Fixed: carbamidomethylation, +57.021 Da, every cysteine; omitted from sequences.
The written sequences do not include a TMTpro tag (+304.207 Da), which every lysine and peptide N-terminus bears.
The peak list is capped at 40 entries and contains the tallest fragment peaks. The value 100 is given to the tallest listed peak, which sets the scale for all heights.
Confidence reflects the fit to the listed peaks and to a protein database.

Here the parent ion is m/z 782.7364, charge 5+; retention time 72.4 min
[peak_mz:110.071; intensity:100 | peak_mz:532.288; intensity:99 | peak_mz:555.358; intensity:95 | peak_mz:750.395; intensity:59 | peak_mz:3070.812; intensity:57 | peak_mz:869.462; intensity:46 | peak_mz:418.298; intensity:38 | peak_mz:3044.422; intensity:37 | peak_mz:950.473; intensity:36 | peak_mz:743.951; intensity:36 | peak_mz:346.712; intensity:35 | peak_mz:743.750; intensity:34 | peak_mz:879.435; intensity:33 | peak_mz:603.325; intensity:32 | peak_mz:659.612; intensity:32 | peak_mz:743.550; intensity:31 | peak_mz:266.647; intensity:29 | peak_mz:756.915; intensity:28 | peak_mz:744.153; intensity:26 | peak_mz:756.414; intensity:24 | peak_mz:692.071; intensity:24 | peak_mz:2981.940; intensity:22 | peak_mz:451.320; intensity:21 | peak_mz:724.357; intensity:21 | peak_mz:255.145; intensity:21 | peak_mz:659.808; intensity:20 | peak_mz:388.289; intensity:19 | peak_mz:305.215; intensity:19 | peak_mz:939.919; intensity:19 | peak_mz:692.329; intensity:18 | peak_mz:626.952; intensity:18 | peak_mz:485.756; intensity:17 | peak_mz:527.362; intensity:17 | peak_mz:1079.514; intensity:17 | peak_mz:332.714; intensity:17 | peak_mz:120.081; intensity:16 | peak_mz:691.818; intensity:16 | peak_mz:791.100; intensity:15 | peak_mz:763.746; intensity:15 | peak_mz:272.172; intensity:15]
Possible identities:
* LHHYDERS[Phospho]DGES[Phospho]DS[Phospho]PEKEAEFAPYPR (prob. 75%)
* LHHY[Phospho]DERS[Phospho]DGESDS[Phospho]PEKEAEFAPYPR (prob. 5%)
Marked peaks for the first candidate: {"immonium H": 110.071, "immonium F": 120.081, "y2-17": 255.145, "y4^2": 266.647, "y2": 272.172, "cleaved tag": 305.215, "b3^2": 346.712, "b1": 418.298, "b5^2": 485.756, "a2": 527.362, "y4": 532.288, "b2": 555.358, "y5": 603.325, "y6": 750.395, "y10^2": 756.414, "y10^2 M+1": 756.915, "y12^2": 869.462, "y7": 879.435, "y8": 950.473, "y9": 1079.514}

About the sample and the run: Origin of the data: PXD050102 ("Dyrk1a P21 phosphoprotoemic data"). organism=Mus musculus. Recorded for this sample: material: whole brain; time: postnatal day 21; extract: phosphopeptide immunoaffinity enrichment. Digestion was done with trypsin. Fragmentation: HCD; instrument: Orbitrap Fusion.